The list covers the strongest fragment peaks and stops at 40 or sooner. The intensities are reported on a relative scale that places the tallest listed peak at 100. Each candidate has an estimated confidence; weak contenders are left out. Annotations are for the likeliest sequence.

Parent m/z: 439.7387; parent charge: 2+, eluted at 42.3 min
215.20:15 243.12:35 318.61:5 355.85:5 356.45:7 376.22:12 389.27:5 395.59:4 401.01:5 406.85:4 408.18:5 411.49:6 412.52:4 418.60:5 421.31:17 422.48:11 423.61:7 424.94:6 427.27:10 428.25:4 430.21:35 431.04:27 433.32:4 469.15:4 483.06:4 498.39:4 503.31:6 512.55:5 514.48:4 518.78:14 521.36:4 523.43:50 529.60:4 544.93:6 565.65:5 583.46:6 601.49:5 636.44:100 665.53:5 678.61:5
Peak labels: 215.20 -> a2 | 243.12 -> b2 | 356.45 -> b3 | 376.22 -> y3 | 503.31 -> b4 | 523.43 -> y4 | 636.44 -> y5
Sequence: LEIFSNR, 85%
Modified residues: none; Chemical formula: C39H63N11O12; Matched intensity: 48%; Observed mass: 877.463 Da; Order not shown by the fragments: L1-E2, S5-R7

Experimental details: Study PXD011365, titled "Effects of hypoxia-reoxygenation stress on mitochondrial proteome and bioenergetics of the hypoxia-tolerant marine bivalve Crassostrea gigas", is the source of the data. Sample source (organism): Magallana gigas. The sample: material: gill mitochondria. The enzyme used for digestion was trypsin. For these spectra the fragmentation method was CID. Fragments were measured at unit resolution, so match them within 0.5 m/z.